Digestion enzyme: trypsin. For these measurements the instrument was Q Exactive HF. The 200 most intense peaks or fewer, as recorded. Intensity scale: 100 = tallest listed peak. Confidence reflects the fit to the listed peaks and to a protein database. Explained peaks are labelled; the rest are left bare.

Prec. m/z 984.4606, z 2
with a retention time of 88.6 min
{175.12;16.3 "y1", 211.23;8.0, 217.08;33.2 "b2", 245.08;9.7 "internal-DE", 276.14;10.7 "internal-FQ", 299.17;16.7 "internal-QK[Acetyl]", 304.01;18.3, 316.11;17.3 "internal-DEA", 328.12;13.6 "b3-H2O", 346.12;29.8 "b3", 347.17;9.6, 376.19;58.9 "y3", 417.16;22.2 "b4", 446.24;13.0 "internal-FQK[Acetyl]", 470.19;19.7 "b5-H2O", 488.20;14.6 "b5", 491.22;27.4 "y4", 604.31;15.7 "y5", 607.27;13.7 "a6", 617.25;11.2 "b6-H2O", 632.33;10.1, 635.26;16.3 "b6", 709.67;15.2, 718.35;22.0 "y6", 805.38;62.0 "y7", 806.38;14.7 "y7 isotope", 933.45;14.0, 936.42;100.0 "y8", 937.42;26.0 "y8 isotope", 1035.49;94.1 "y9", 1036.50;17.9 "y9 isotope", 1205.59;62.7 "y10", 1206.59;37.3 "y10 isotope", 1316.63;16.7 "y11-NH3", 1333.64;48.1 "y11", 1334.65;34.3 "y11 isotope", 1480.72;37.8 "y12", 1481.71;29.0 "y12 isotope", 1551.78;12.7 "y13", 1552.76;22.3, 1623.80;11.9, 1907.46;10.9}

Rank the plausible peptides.
1) TDEAAFQK[Acetyl]VMSNLDSNR (very high)

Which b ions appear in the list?
b2, b3, b4, b5 and b6.